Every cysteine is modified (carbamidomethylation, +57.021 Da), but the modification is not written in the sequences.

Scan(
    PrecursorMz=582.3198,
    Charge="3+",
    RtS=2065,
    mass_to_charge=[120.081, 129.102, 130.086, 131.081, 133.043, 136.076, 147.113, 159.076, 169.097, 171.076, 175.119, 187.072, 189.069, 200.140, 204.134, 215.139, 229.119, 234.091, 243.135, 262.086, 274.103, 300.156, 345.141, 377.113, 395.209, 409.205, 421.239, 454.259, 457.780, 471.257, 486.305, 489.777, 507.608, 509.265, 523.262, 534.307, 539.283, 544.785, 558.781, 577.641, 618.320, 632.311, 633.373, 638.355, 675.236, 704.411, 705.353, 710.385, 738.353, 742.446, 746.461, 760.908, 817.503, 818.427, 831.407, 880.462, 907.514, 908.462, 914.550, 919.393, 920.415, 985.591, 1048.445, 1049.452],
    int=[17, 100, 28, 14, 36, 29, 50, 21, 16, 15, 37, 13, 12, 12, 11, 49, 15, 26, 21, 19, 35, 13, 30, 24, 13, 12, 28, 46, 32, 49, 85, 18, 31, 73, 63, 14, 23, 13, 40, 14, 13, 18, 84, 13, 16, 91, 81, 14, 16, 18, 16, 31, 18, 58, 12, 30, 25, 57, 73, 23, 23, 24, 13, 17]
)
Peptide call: CTDLAAKAPAIVCVKK 0.99
Calculated monoisotopic mass: 1743.9375 Da
Precursor error: +0.0 ppm
Bond coverage: 9 of 15
Neutral mass: 1743.938 Da
Order taken from the database: C1-T2, L4-K7, C13-K15
Marked peaks:
- y1-H2O, 129.102
- y5, 633.373
- y8, 914.550
- y1, 147.113
- a1, 133.043
- y8^2, 457.780
- y1-NH3, 130.086
- a2, 234.091
- b3, 377.113
- y9, 985.591
- b2, 262.086
- y14^2, 742.446
- y7, 817.503
- y6, 746.461
- y4, 534.307
- internal DLA, 300.156
- b8, 831.407

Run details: The sample under study is from Dicentrarchus labrax. Sample details: material: blood serum. Protein cleavage by trypsin. Instrument of acquisition: Orbitrap Exploris 480.